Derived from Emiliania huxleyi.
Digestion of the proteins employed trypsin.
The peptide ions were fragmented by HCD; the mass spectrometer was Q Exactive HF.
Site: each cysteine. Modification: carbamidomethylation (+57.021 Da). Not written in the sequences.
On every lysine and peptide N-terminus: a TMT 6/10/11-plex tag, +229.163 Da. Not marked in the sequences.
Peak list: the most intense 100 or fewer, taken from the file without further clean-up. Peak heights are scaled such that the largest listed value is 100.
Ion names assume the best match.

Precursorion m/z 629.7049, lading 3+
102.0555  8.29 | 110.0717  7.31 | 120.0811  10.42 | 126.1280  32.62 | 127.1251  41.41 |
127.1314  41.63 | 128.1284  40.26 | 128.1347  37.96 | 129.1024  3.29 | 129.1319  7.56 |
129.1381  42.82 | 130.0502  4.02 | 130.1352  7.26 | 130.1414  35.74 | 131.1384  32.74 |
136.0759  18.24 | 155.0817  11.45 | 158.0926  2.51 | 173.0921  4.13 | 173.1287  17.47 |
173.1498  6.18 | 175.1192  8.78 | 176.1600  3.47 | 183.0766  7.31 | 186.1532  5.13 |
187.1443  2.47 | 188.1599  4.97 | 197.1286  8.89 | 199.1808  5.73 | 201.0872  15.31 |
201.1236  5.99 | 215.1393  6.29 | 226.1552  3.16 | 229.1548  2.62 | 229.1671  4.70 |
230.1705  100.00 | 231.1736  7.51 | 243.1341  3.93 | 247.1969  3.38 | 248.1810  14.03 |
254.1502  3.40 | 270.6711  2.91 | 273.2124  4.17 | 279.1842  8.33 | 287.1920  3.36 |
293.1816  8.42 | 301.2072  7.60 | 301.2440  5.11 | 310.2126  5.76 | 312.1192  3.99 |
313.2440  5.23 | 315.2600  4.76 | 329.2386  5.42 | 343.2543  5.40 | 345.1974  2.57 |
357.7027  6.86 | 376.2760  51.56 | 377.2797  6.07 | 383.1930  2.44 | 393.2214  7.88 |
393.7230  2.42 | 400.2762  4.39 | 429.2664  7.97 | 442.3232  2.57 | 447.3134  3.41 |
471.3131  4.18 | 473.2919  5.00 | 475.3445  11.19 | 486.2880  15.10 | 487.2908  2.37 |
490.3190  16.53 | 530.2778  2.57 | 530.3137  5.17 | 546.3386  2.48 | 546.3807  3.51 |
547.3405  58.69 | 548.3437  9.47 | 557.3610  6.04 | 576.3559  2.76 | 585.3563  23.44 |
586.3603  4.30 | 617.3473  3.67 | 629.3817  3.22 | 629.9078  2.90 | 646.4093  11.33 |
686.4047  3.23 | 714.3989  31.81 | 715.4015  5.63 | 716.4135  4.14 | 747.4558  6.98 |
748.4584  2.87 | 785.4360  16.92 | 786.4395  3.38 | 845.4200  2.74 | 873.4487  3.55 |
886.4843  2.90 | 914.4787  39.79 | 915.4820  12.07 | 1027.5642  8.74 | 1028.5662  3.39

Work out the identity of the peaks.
[(102.0555, "Imm-E"), (126.1280, "reporter"), (127.1251, "reporter"), (127.1314, "reporter"), (128.1284, "reporter"), (128.1347, "reporter"), (129.1319, "reporter"), (129.1381, "reporter"), (130.1352, "reporter"), (130.1414, "reporter"), (131.1384, "reporter"), (230.1705, "intact tag"), (231.1736, "intact tag isotope"), (273.2124, "a1+"), (301.2072, "b1+"), (376.2760, "y1+"), (377.2797, "y1+ isotope"), (429.2664, "b2+"), (473.2919, "y2-NH3+"), (486.2880, "b3+"), (487.2908, "b3+ isotope"), (490.3190, "y2+"), (530.3137, "y3-NH3+"), (547.3405, "y3+"), (548.3437, "y3+ isotope"), (557.3610, "a4+"), (585.3563, "b4+"), (586.3603, "b4+ isotope"), (646.4093, "y4+"), (686.4047, "a5+"), (714.3989, "b5+"), (715.4015, "b5+ isotope"), (747.4558, "y5+"), (748.4584, "y5+ isotope"), (785.4360, "b6+"), (786.4395, "b6+ isotope"), (886.4843, "a7+"), (914.4787, "b7+"), (915.4820, "b7+ isotope"), (1027.5642, "b8+"), (1028.5662, "b8+ isotope")]

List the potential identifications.
AQGVEAELITVGNK 99%

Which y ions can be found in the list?
y1, y2, y3, y4 and y5.

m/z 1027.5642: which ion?
At m/z 1027.5642: b8+, corresponding to the first 8 residues (AQGVEAEL), charge 1+.

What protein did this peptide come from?
F-ATPase gamma subunit (ATPase, R1DKU4), residues 147 to 160.